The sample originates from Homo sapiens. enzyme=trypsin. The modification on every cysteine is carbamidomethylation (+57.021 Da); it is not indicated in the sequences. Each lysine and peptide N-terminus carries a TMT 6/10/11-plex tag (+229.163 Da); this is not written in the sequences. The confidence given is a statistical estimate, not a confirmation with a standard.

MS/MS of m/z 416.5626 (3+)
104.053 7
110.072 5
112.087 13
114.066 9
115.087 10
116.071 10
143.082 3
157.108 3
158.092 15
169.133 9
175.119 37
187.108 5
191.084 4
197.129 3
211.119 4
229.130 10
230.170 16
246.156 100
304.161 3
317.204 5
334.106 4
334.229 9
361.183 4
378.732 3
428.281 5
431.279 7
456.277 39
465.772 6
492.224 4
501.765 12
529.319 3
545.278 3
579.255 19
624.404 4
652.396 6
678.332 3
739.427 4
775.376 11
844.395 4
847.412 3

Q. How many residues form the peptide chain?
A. Number of residues: 9.

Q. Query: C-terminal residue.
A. R, that is, arginine.

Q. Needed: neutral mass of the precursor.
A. It comes to 1246.666 Da, via (m/z − 1.00728) × 3.

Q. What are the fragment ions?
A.
175.119,y1
246.156,y2
361.183,y3
492.224,y4
579.255,y5
775.376,y7
317.204,b1
378.732,b5++
501.765,b7++
157.108,y1-H2O
158.092,y1-NH3
229.130,y2-NH3
456.277,b2-NH3
652.396,b4-NH3
739.427,b5-NH3
169.133,PV-CO internal
187.108,VS internal
197.129,PV internal
334.106,SMD internal
104.053,M immonium
112.087,R-NH3 immonium
230.170,intact tag

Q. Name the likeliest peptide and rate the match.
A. SRPVSMDAR (99%)

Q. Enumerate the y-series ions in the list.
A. y1, y2, y3, y4, y5 and y7.

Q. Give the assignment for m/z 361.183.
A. The peak at m/z 361.183 comes from y3, that is, the last 3 residues (DAR), charge 1+.

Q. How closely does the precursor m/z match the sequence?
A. Against the calculated m/z of 416.5624, the error is +0.4 ppm.

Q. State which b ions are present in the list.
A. b1, b5 and b7.